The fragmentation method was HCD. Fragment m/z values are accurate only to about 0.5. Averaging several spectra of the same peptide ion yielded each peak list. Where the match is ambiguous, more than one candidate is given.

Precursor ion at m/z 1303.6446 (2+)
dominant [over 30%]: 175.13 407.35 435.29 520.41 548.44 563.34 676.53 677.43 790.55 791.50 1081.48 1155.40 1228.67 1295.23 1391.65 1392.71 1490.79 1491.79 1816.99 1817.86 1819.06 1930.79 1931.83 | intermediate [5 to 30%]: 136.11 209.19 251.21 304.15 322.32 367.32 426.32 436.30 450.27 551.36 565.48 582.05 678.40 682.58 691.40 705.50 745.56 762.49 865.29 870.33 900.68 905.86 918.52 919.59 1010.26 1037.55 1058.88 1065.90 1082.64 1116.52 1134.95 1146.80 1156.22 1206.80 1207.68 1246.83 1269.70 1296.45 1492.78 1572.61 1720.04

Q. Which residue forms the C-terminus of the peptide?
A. Arginine, symbol R.

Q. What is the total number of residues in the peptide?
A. 21 residues.

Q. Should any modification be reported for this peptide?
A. Modifications to report: none.

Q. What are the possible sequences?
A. {"LIAHLQNPNDVYFYQVQQMER": 0.99}

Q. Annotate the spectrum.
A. 136.11: immonium Y | 175.13: y1 | 209.19: b2-H2O | 304.15: y2 | 407.35: a4 | 435.29: y3 | 436.30: y3 isotope | 520.41: a5 | 548.44: b5 | 563.34: y4 | 676.53: b6 | 691.40: y5 | 762.49: a7 | 790.55: b7 or y6 | 918.52: y7 | 1081.48: y8 | 1082.64: y8 isotope | 1116.52: b10 | 1155.40: y18^2 | 1228.67: y9 | 1391.65: y10 | 1392.71: y10 isotope | 1490.79: y11 | 1720.04: y13 | 1816.99: y14 or b15 | 1930.79: y15 | 1931.83: y15 isotope

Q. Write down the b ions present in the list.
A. b5, b6 and b10.

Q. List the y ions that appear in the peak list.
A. y1, y2, y3, y4, y5, y7, y8, y9, y10, y11, y13, y15 and y18.

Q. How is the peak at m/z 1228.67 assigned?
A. You are looking at y9 at m/z 1228.67, which corresponds to the last 9 residues (FYQVQQMER), charge 1+.